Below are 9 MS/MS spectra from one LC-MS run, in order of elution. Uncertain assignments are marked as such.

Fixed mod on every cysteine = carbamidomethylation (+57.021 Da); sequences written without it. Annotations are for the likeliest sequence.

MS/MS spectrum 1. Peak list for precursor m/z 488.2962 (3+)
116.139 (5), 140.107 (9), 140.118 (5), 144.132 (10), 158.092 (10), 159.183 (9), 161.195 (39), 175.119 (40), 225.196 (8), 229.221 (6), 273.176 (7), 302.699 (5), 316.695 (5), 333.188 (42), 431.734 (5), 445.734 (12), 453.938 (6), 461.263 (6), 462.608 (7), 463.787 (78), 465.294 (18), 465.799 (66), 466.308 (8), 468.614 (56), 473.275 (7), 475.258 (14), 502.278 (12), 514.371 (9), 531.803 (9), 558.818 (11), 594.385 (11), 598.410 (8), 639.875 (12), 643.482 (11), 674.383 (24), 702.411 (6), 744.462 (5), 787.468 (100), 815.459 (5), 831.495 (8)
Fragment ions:
- 175.119: y1
- 514.371: y4
- 744.462: y6
- 831.495: y7
- 639.875: y10(2+)
- 316.695: b4(2+)
- 475.258: b7(2+)
- 531.803: b8(2+)
- 158.092: y1-NH3
Peptide call: R[+28.0313]YQK[+28.0313]STELLIR, probability 90%
Molecular formula: C66H115N19O18
Residues the ladder does not order: Y2-K4, T6-E7

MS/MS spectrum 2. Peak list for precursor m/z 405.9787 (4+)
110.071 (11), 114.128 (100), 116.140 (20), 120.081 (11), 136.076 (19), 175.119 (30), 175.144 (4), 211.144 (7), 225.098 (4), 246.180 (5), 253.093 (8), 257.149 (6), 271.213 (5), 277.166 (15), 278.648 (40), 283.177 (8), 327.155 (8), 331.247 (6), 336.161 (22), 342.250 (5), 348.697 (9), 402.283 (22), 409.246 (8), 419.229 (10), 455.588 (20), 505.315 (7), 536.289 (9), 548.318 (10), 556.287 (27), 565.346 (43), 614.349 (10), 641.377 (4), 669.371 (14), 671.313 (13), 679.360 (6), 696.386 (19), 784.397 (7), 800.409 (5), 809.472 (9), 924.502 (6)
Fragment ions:
- 175.119: y1
- 331.247: y2
- 402.283: y3
- 565.346: y4
- 283.177: y4(2+)
- 696.386: y5
- 348.697: y5(2+)
- 809.472: y6
- 924.502: y7
- 536.289: y8(2+)
- 614.349: y9(2+)
- 455.588: y10(3+)
- 257.149: b2
- 548.318: y4-NH3
- 679.360: y5-NH3
- 114.128: a1
- 225.098: internal DH-CO
- 253.093: internal DH
- 419.229: internal K[+28.0313]FD
- 556.287: internal DHK[+28.0313]F
- 110.071: immonium H
- 120.081: immonium F
- 136.076: immonium Y
Peptide call: [+28.0313]-LDHK[+28.0313]FDLMYAK[+28.0313]R, probability 90%
Molecular formula: C76H121N19O18S
Residues the ladder does not order: L1-D2

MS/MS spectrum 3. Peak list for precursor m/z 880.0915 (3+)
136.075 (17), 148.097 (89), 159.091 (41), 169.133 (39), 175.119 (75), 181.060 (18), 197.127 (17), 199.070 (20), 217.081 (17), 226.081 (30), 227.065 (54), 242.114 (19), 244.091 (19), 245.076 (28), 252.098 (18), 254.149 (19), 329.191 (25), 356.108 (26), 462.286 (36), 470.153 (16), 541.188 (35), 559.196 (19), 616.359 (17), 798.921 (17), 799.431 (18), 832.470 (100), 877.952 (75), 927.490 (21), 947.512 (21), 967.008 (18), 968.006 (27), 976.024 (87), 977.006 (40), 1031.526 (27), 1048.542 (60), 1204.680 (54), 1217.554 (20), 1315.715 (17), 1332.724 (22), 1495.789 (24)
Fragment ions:
- 175.119: y1
- 462.286: y3
- 832.470: y7
- 1048.542: y9
- 1204.680: y10
- 1332.724: y11
- 1495.789: y12
- 798.921: y13(2+)
- 877.952: y15(2+)
- 927.490: y16(2+)
- 976.024: y17(2+)
- 245.076: b2
- 559.196: b5
- 1031.526: y9-NH3
- 1315.715: y11-NH3
- 967.008: y17-H2O(2+)
- 227.065: b2-H2O
- 356.108: b3-H2O
- 470.153: b4-H2O
- 541.188: b5-H2O
- 217.081: a2
- 169.133: internal PV-CO
- 197.127: internal PV
- 226.081: internal EN-H2O
- 244.091: internal EN
- 254.149: internal PVG
- 136.075: immonium Y
Peptide call: EDENAEPVGTTYQK[+28.0313]TDAAVEMK[+28.0313]R, probability 90%
Molecular formula: C111H180N30O42S
Residues the ladder does not order: E1-D2, E3-A5, G9-T10, T15-D16, A17-E20, M21-K22

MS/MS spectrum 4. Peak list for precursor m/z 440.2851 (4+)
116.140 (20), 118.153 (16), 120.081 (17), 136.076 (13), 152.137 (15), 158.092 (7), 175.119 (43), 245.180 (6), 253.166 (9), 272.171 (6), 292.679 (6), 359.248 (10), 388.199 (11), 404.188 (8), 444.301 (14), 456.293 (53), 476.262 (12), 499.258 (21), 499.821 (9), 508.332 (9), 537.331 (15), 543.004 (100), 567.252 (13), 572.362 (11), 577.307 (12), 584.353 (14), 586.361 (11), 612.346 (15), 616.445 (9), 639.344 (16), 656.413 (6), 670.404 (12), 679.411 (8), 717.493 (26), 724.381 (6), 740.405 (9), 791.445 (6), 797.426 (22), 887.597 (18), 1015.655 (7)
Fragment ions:
- 175.119: y1
- 456.293: y4
- 616.445: y5
- 717.493: y6
- 359.248: y6(2+)
- 887.597: y8
- 444.301: y8(2+)
- 1015.655: y9
- 508.332: y9(2+)
- 679.411: y12(2+)
- 543.004: y14(3+)
- 158.092: y1-NH3
- 499.821: y9-NH3(2+)
- 670.404: y12-H2O(2+)
Peptide call: [+32.0564]-VLRDNIQGITK[+32.0564]PAIR, probability 90%
Molecular formula: C78H132[2H]8N24O21
Residues the ladder does not order: L2-R3, D4-I6, G8-I9, P12-I14

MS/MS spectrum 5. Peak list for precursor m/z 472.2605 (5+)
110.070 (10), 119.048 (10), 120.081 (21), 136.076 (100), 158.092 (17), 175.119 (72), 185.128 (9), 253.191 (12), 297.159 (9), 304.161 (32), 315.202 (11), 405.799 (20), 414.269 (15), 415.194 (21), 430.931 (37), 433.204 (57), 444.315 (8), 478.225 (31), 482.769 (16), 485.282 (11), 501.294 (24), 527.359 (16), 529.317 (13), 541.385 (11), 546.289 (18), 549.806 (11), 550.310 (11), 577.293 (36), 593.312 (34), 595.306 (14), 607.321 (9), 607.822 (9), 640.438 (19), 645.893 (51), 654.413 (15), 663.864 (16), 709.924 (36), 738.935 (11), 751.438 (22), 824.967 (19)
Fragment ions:
- 175.119: y1
- 304.161: y2
- 433.204: y3
- 546.289: y4
- 315.202: b3
- 414.269: b4
- 527.359: b5
- 640.438: b6
- 645.893: b11(2+)
- 430.931: b11(3+)
- 709.924: b12(2+)
- 824.967: b14(2+)
- 550.310: b14(3+)
- 158.092: y1-NH3
- 415.194: y3-H2O
- 751.438: b13-H2O(2+)
- 110.070: immonium H
- 136.076: immonium Y
Peptide call: GTK[+28.0313]VILHLK[+28.0313]EDQTEYLEER, probability 85%
Molecular formula: C105H173N27O34
Residues the ladder does not order: G1-K3, H7-D11, T13-E14

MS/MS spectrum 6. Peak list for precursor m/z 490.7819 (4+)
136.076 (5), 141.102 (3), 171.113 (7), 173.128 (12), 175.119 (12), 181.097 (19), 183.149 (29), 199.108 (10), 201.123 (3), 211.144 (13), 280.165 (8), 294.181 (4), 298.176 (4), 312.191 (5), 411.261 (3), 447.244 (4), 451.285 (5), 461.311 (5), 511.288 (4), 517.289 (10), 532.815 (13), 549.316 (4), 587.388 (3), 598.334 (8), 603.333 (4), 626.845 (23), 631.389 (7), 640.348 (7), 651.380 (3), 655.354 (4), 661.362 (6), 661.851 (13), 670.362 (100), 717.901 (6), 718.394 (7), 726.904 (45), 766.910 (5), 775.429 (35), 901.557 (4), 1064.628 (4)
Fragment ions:
- 175.119: y1
- 631.389: y6
- 901.557: y8
- 451.285: y8(2+)
- 1064.628: y9
- 532.815: y9(2+)
- 598.334: y10(2+)
- 626.845: y11(2+)
- 670.362: y12(2+)
- 447.244: y12(3+)
- 726.904: y13(2+)
- 775.429: y14(2+)
- 517.289: y14(3+)
- 211.144: b2
- 312.191: b3
- 411.261: b4
- 661.362: y12-H2O(2+)
- 661.851: y12-NH3(2+)
- 717.901: y13-H2O(2+)
- 718.394: y13-NH3(2+)
- 766.910: y14-NH3(2+)
- 294.181: b3-H2O
- 183.149: a2
- 171.113: internal PT-CO
- 173.128: internal TV-CO
- 181.097: internal PT-H2O
- 199.108: internal PT
- 201.123: internal TV
- 280.165: internal PTV-H2O
- 298.176: internal PTV
- 136.076: immonium Y
Peptide call: LPTVPLSGMYNK[+28.0313]SGGK[+28.0313]VR, probability 85%
Molecular formula: C88H150N24O24S
Residues the ladder does not order: L1-P2, N11-K12, S13-V17

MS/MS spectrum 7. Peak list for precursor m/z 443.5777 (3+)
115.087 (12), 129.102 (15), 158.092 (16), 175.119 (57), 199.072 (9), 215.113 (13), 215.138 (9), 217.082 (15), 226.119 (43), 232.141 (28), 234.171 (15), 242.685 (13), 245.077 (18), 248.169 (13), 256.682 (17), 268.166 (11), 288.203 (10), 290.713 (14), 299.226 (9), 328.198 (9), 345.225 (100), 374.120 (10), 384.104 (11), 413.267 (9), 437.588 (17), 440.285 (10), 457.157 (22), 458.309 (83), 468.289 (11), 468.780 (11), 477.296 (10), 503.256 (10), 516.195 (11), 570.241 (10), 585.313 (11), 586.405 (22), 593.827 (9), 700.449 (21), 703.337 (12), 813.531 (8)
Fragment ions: no assignments
Peptide call: no peptide assigned

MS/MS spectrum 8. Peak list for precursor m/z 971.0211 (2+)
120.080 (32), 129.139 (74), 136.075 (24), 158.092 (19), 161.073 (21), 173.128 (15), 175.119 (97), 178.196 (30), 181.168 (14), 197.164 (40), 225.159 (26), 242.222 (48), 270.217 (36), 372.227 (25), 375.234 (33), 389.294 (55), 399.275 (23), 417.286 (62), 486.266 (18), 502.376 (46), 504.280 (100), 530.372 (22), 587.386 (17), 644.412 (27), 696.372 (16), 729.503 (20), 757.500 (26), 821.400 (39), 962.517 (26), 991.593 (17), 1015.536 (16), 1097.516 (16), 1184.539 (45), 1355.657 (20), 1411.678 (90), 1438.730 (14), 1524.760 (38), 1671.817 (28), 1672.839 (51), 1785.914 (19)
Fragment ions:
- 175.119: y1
- 375.234: y3
- 504.280: y4
- 821.400: y7
- 1097.516: y9
- 1184.539: y10
- 1411.678: y13
- 1524.760: y14
- 1671.817: y15
- 270.217: b2
- 417.286: b3
- 530.372: b4
- 587.386: b5
- 644.412: b6
- 757.500: b7
- 991.593: b9
- 158.092: y1-NH3
- 486.266: y4-H2O
- 399.275: b3-H2O
- 129.139: a1
- 242.222: a2
- 389.294: a3
- 502.376: a4
- 729.503: a7
- 962.517: parent-NH3(2+)
- 120.080: immonium F
Peptide call: K[+28.0313]LFIGGLSFETTDESLR, probability 85%
Molecular formula: C88H141N21O28
Residues the ladder does not order: K1-L2, T11-D13, S15-L16

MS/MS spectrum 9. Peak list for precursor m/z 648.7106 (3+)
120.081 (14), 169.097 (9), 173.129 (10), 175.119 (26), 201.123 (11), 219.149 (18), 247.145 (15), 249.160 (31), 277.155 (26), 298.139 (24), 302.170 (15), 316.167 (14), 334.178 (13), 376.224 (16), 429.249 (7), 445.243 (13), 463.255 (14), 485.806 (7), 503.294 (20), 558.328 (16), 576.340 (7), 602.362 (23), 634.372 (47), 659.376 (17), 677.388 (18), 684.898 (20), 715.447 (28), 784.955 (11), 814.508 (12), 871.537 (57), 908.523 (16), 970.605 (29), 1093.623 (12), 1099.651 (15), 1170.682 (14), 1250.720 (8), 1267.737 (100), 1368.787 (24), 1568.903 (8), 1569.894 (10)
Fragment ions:
- 175.119: y1
- 503.294: y4
- 602.362: y5
- 715.447: y6
- 814.508: y7
- 871.537: y8
- 970.605: y9
- 485.806: y9(2+)
- 1099.651: y10
- 1170.682: y11
- 1267.737: y12
- 634.372: y12(2+)
- 1368.787: y13
- 684.898: y13(2+)
- 1568.903: y15
- 784.955: y15(2+)
- 277.155: b2
- 376.224: b3
- 463.255: b4
- 576.340: b5
- 677.388: b6
- 429.249: y3-NH3
- 1250.720: y12-NH3
- 445.243: b4-H2O
- 558.328: b5-H2O
- 659.376: b6-H2O
- 249.160: a2
- 169.097: internal PA
- 173.129: internal SI-CO
- 201.123: internal SI
- 219.149: internal FV-CO
- 247.145: internal FV
- 298.139: internal PAE
- 302.170: internal SIT
- 316.167: internal FVS-H2O
- 334.178: internal FVS
- 120.081: immonium F
- 1569.894: y15+i
Peptide call: [+28.0313]-TFVSITPAEVGVLVGK[+28.0313]DR, probability 90%
Molecular formula: C89H150N22O26
Residues the ladder does not order: T1-F2, G15-D17

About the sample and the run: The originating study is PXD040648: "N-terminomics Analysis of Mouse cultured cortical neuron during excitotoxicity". The sample was sourced from Mus musculus. Sample conditions: strain: C57BL/6; material: primary cortical neurons (embryonic, 7 days in vitro); medium: neurobasal medium with B27; extract: N-terminal peptide enrichment (TAILS); fraction: fraction 2. For digestion, trypsin was used. MS/MS on LTQ Orbitrap, fragmentation by HCD.